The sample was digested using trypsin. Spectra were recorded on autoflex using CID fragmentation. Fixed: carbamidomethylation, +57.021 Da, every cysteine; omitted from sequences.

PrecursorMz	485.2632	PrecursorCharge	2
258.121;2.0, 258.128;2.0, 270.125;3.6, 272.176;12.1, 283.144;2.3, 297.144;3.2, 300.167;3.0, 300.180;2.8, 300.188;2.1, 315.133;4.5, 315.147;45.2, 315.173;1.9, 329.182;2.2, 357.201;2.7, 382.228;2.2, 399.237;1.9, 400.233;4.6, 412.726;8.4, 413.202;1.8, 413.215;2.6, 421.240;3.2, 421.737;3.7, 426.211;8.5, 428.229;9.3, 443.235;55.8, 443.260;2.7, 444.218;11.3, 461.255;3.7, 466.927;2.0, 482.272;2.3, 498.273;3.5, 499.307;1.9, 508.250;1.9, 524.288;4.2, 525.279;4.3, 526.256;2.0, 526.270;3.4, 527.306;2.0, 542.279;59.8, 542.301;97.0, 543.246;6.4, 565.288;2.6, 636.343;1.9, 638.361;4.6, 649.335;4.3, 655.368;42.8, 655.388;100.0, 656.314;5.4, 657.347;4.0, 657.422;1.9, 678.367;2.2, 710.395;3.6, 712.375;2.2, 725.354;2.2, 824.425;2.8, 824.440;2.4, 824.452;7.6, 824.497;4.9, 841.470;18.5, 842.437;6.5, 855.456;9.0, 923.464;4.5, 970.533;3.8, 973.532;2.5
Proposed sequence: GAWLVNT[Dehydrated]AR (0.85)
Chemical formula: C44H68N14O11
Backbone bonds with an ion: 4 of 8
Precursor neutral mass: 968.512 Da
Peak identities: y4 (443.235), y5 (542.301), y6 (655.388), y7 (841.470), y7 2+ (421.240), b3 (315.147), b4 (428.229), b5 (527.306), y4-NH3 (426.211), y5-H2O (524.288), y5-NH3 (525.279), y6-NH3 (638.361), y7-NH3 (824.440), y7-NH3 2+ (412.726), a4 (400.233), internal WLV (399.237)